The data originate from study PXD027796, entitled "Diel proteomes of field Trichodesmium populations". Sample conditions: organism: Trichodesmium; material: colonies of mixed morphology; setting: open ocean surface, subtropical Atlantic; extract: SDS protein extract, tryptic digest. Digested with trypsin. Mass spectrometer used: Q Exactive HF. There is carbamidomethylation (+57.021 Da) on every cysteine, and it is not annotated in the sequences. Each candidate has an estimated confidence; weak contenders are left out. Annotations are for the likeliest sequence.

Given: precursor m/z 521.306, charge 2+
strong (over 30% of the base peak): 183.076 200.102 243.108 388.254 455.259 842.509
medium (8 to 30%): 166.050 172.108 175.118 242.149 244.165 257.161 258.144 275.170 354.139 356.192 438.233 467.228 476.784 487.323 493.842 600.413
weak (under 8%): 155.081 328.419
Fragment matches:
y2 +QK 275.170
y3 +L 388.254
y4 +V 487.323
y5 +L 600.413
y8 +GGQ 842.509
b2 +AQ 200.102
y2-H2O 257.161
y2-NH3 258.144
b2-NH3 183.076
a2 172.108
int. QL 242.149
int. QGG 243.108
int. GGQL 356.192
Likeliest peptide: AQGGQLVLQK
Estimated confidence: confident
Competing matches: none
Formula: C45H80N14O14
Calculated mass: 1040.5978 Da
Explained intensity: 73%
Backbone bonds with an ion: 5 of 9
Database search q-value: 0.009
Observed mass: 1040.597 Da
Stretches of unproven order: A1-Q2, G3-Q5, Q9-K10